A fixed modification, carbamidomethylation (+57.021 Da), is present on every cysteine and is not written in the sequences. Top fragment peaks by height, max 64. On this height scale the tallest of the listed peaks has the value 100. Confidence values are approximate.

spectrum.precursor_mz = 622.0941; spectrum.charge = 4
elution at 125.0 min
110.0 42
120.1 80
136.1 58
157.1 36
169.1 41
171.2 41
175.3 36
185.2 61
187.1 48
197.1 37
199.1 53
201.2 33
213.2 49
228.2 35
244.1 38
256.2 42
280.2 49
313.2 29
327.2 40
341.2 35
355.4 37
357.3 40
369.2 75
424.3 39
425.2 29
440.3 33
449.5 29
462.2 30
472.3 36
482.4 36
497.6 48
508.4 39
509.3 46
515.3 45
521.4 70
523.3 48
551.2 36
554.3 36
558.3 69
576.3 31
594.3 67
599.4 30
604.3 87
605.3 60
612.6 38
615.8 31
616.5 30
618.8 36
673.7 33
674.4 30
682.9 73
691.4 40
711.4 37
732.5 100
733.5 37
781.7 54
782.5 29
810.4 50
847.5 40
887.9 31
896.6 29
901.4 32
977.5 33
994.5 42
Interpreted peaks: 175.3 -> y1 +R, 554.3 -> y4 +EHI, 691.4 -> y5 +H, 847.5 -> y7 +GV, 994.5 -> y8 +F, 682.9 -> y11++ +QEI, 732.5 -> y12++ +V, 887.9 -> y15++ +VIV, 515.3 -> b6, 711.4 -> b8 +PV, 810.4 -> b9 +V, 462.2 -> b10++ +I, 313.2 -> b4-H2O, 674.4 -> y5-NH3 or y11-NH3++, 110.0 -> imm(H), 120.1 -> imm(F)
Top hit: ASDGALPVVIVVQEIFGVHEHIR - confident
Chemical formula: C113H181N31O32 | Theoretical neutral mass: 2484.3489 Da | Precursor mass error: -0.6 ppm | Explained intensity: 26% | Cleavages seen: 11 of 22 | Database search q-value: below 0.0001 | Residues whose order the peaks leave open: A1-L6, P7-V8, Q13-I15, G17-V18, E20-I22

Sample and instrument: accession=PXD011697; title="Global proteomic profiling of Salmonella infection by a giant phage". Sample details: organism: Salmonella enterica serovar Typhimurium; material: cells; medium: M9CA medium with glucose. The enzyme used for digestion was trypsin. Instrument for these spectra: Orbitrap Fusion Lumos. The fragment scans are low resolution (about ±0.5 m/z).